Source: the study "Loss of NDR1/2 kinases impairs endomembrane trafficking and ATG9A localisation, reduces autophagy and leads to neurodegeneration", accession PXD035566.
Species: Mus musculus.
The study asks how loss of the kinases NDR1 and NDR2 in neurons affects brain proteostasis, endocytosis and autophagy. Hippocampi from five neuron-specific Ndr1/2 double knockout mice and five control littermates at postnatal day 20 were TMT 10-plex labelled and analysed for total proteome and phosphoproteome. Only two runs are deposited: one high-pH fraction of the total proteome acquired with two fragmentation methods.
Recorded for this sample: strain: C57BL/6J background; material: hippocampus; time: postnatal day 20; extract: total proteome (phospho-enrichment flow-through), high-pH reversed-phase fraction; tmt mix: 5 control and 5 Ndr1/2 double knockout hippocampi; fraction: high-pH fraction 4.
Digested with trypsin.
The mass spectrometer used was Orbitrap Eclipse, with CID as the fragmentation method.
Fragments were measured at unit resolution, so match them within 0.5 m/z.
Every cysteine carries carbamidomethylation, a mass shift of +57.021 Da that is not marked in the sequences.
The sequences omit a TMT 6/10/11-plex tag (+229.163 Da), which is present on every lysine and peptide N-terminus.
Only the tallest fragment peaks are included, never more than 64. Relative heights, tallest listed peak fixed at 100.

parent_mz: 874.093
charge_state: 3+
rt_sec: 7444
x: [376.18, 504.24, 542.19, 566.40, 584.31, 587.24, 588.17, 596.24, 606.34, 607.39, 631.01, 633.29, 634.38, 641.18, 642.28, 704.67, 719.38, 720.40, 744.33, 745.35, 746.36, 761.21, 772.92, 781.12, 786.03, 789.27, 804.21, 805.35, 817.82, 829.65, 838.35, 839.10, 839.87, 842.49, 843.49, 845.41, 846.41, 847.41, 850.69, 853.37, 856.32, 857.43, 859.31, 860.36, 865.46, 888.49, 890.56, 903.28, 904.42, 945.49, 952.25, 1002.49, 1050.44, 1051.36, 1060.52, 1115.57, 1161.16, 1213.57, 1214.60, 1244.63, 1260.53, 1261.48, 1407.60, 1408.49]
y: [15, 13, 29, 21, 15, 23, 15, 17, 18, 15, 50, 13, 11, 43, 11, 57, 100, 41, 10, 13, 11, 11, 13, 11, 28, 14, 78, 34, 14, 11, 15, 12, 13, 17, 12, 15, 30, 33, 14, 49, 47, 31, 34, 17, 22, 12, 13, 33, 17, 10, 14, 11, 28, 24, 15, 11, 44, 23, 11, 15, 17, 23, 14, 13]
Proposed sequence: NVYLPEDAEFYFVYGGSHQR
Estimated confidence: 0.99
Not ruled out: none
PTMs: only the fixed ones; Chemical formula: C119[13C]4H171N28[15N]O35; Theoretical neutral mass: 2619.2597 Da; Explained intensity: 46%; Bonds covered: 12 of 19; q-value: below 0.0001; Measured neutral mass: 2619.257 Da; Stretches of unproven order: N1-Y3, P5-E6, G16-R20
Peaks accounted for: {"584.31": "y5", "606.34": "b3", "641.18": "y6", "642.28": "y6 isotope", "704.67": "b10++", "719.38": "b4", "720.40": "b4 isotope", "745.35": "y12++", "781.12": "y13++", "786.03": "b11++", "804.21": "y7", "805.35": "y7 isotope", "838.35": "y14++", "859.31": "b12++", "903.28": "y8", "904.42": "y8 isotope", "945.49": "b6", "1050.44": "y9", "1060.52": "b7", "1213.57": "y10", "1214.60": "y10 isotope", "1260.53": "b9", "1407.60": "b10", "1408.49": "b10 isotope"}